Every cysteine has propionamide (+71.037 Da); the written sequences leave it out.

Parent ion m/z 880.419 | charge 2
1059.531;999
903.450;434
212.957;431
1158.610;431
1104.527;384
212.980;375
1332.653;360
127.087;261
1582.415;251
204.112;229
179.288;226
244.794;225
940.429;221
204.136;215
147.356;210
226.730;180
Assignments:
- y8, 903.45
- y10, 1059.53
- y11, 1158.61
- y12, 1332.65
- a2, 127.09
First choice: GPSGECVGVEEQASALR [probable]
Mods: only the fixed ones
Theoretical neutral mass: 1758.8207 Da
Share of listed intensity explained: 46%
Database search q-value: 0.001
Residues the ladder does not order: G1-E5, G8-V9, E10-R17

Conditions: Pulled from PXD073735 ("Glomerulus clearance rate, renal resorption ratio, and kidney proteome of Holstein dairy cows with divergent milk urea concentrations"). The sample is from Bos taurus. The sample: strain: German Holstein; material: kidney cortex and medulla; medium: total mixed ration, 15% crude protein. Digestion protease: trypsin. The instrument in this experiment was Q Exactive HF.